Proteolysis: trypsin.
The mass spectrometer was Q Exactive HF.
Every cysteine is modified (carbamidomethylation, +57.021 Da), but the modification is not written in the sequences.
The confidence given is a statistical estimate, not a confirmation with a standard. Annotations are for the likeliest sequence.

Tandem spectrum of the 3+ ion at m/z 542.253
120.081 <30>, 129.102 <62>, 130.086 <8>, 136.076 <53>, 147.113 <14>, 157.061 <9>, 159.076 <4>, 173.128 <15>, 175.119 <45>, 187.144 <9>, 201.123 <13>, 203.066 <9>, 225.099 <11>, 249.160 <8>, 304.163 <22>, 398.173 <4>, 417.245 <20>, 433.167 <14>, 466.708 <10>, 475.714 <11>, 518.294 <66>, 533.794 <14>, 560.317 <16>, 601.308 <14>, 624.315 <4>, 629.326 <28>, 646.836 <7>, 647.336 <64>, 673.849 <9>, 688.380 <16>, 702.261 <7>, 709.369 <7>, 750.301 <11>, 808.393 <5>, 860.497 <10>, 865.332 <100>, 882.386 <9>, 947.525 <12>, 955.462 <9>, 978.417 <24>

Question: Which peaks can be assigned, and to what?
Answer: 175.12: y1 +R | 304.16: y2 +E | 417.25: y3 +L | 518.29: y4 +T | 647.34: y5 +E | 750.30: b6 | 865.33: b7 +D | 433.17: b7(2+) | 978.42: b8 +L | 629.33: y5-H2O | 136.08: immonium Y

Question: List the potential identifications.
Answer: {"YAREDDDLETLER": "99%"}

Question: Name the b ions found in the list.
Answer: b6, b7 and b8.

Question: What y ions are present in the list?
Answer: y1, y2, y3, y4 and y5.

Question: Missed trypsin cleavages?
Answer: Number missed: 1, directly after R3.